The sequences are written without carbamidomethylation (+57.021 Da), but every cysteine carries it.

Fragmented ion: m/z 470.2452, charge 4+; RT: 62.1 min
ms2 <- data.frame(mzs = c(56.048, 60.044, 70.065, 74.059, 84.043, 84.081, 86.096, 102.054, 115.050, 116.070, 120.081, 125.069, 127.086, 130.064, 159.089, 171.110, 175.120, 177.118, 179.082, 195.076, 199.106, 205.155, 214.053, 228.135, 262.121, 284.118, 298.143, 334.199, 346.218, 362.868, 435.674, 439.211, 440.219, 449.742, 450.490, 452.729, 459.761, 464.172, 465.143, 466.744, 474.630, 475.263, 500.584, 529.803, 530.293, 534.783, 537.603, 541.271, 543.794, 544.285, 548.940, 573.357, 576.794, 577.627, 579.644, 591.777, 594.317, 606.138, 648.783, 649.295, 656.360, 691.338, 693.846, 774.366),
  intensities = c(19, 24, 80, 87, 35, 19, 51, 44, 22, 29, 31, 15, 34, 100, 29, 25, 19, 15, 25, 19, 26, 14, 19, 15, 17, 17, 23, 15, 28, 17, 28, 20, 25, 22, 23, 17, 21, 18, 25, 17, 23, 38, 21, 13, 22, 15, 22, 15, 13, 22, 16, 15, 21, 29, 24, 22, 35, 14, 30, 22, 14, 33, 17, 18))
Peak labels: 74.059 = a1, 70.065 = Imm-P, 86.096 = Imm-L/I, 102.054 = Imm-E, 475.263 = y3, 594.317 = b10²⁺, 691.338 = y5, 120.081 = Imm-F, 159.089 = Imm-W, 346.218 = y2, 199.106 = b2, 171.110 = a2, 60.044 = Imm-S, 175.120 = y1, 774.366 = y6-H2O, 693.846 = b12-NH3²⁺, 534.783 = b9-H2O²⁺, 656.360 = b6, 543.794 = b9²⁺
Leading candidate: TPTSIRPFWTSEEK[Carbamyl]R
Estimated confidence: probable, 90%
Modifications: carbamylation on K14
Calculated mass: 1876.9432 Da
Mass error: +4.5 ppm
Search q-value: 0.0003

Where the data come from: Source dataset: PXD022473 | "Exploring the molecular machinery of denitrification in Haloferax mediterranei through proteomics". The sample was obtained from Haloferax mediterranei ATCC 33500. Cleaved with trypsin. Spectra were acquired by CID fragmentation.